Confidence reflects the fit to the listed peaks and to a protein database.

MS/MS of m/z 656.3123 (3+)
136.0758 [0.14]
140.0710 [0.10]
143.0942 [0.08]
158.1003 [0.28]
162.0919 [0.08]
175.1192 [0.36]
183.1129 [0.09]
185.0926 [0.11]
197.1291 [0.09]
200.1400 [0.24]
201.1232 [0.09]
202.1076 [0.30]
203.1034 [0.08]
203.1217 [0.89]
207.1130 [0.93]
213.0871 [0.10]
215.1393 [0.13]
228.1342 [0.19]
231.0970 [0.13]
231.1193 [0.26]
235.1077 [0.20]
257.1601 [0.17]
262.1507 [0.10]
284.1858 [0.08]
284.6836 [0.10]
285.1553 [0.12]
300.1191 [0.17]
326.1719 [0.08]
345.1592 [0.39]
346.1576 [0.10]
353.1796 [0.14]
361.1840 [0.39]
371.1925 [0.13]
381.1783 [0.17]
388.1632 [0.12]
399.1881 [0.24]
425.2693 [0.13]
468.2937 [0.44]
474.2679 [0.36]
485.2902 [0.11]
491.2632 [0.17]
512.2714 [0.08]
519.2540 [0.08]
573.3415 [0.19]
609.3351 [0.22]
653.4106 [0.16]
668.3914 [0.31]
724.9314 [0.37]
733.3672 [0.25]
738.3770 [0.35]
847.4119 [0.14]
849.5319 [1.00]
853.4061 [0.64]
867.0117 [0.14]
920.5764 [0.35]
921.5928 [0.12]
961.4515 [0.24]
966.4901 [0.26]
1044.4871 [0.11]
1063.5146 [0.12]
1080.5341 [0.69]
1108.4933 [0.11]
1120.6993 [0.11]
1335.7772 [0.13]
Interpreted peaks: 175.1192 = y1 +R, 361.1840 = y3 +GE, 474.2679 = y4 +L, 573.3415 = y5 +V, 733.3672 = y6 +C[+57.0215], 847.4119 = y7 +N, 961.4515 = y8 +N, 1108.4933 = y9 +M[+15.9949], 231.0970 = b2 +ET, 1044.4871 = y9-CH4SO, 213.0871 = b2-H2O, 300.1191 = b3-H2O, 399.1881 = b4-H2O, 512.2714 = b5-H2O, 203.1034 = a2
Proposed peptides: {"ETSVITEVM[+15.9949]NNC[+57.0215]VLGER": "99%"}
Chemical formula: C79H135N23O31S2
Share of listed intensity explained: 20%
Bond coverage: 9 of 16
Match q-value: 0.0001
From protein: Pyruvate kinase (Esi_0349_0012, D7FYR2)
Species: Ectocarpus siliculosus
Probable second peptide in the scan: MVNLDESFISR (2+, m/z 655.82): 262.1507 = y2, 345.1592 = b3, 609.3351 = y5, 738.3770 = y6, 853.4061 = y7, 966.4901 = y8, 1080.5341 = y9

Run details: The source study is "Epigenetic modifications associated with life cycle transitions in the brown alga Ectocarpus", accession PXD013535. Organism of origin: Ectocarpus siliculosus. Recorded for this sample: strain: Ec32; material: histones from isolated nuclei; extract: acid-extracted histones, SDS-PAGE gel band, protease digest. The peptides come from proteins digested with trypsin. Fragment spectra were generated by HCD and measured on Q Exactive HF-X.